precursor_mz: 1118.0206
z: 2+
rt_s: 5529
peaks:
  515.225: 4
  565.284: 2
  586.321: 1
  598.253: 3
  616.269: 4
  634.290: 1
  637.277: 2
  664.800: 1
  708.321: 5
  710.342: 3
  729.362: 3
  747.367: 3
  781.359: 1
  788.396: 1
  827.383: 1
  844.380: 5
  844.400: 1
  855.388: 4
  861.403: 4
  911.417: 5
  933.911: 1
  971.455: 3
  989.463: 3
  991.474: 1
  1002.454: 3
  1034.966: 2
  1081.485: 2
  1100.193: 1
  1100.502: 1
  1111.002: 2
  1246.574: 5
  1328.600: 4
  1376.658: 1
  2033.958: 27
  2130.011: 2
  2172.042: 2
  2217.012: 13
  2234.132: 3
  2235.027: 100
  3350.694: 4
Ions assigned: 637.277 is y5; 708.321 is y6 +A; 855.388 is y7 +F; 1002.454 is y8 +F; 1246.574 is y10 +PF; 2033.958 is y17; 747.367 is b7; 861.403 is b8 +N; 989.463 is b9 +Q; 515.225 is b5-H2O; 616.269 is b6-H2O; 844.380 is b8-NH3; 971.455 is b9-H2O; 2235.027 is precursor
Peptide matches:
* SNPSFTLNQPFFFALM[Oxidation]DDK (99%)
Mods: oxidation on M16
Calculated mass: 2234.0354 Da
Mass error: -3.9 ppm
Share of listed intensity explained: 73%
Cleavages seen: 8 of 18
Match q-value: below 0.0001
Precursor neutral mass: 2234.027 Da

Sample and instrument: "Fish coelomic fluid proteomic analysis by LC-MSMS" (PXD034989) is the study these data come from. Protease used: trypsin. Which instrument? timsTOF Pro.